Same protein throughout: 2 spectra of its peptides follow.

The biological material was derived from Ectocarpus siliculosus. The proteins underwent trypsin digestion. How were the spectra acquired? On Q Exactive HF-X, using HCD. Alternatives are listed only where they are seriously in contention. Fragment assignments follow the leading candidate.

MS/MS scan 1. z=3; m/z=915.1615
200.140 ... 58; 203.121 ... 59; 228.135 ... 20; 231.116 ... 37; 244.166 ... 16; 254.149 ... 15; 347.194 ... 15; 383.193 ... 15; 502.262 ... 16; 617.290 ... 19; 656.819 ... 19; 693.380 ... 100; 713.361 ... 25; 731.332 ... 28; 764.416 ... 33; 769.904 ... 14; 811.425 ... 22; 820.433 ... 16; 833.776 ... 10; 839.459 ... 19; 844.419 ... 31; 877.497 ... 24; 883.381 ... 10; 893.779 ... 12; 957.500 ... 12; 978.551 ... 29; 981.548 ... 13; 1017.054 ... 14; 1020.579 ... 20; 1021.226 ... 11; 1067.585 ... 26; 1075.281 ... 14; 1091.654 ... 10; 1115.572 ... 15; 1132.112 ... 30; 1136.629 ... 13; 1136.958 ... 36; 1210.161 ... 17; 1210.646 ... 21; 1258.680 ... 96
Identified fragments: 693.38: y_7, 347.19: y_7(2+), 764.42: y_8 +A, 877.50: y_9 +L, 978.55: y_10 +T, 1091.65: y_11 +L, 981.55: y_18(2+), 1017.05: y_19(2+) +A, 1067.59: y_20(2+) +T, 1132.11: y_21(2+) +E, 1210.16: y_23(2+) +GV, 1258.68: y_24(2+) +P, 839.46: y_24(3+), 228.14: b_2 +NL, 656.82: b_12(2+), 713.36: b_13(2+) +L, 200.14: a_2, 254.15: int. PGV, 383.19: int. PGVE
Proposed peptide: NLPGVETAC(cam)VDRLNLLTLAPGGHIGR
Chance of being right: 99%

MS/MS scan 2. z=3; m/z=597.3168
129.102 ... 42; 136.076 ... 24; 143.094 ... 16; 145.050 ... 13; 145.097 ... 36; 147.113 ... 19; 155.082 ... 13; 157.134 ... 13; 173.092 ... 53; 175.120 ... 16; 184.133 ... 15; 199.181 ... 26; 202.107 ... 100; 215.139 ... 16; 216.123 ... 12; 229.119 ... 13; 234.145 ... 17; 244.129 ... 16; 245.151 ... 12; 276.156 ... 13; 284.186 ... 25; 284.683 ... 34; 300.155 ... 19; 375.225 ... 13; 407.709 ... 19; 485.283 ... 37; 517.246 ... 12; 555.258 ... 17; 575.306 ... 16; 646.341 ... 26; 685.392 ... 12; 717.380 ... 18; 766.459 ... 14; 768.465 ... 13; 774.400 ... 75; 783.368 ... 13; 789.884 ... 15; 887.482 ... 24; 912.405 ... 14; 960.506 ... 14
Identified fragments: 147.11: y_1 +K, 276.16: y_2 +E, 375.23: y_3 +V, 575.31: y_5 +AE, 646.34: y_6 +A, 717.38: y_7 +A, 774.40: y_8 +G, 887.48: y_9 +L, 173.09: b_2 +TA, 244.13: b_3 +A, 517.25: b_6 +AMA, 129.10: y_1-18, 155.08: b_2-18, 145.10: a_2, 300.16: int. AEV
Proposed peptide: TAAAMATLTALGAAAEVEK
Chance of being right: 99%

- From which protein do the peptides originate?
  Large ribosomal subunit protein uL4 C-terminal domain-containing protein (Esi_0454_0002, D7G1N6).

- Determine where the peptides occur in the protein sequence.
  TAAAMATLTALGAAAEVEK (162-180), NLPGVETACVDRLNLLTLAPGGHIGR (221-246).

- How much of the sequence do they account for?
  The peptides cover 45 of the 379 residues, i.e. 12%.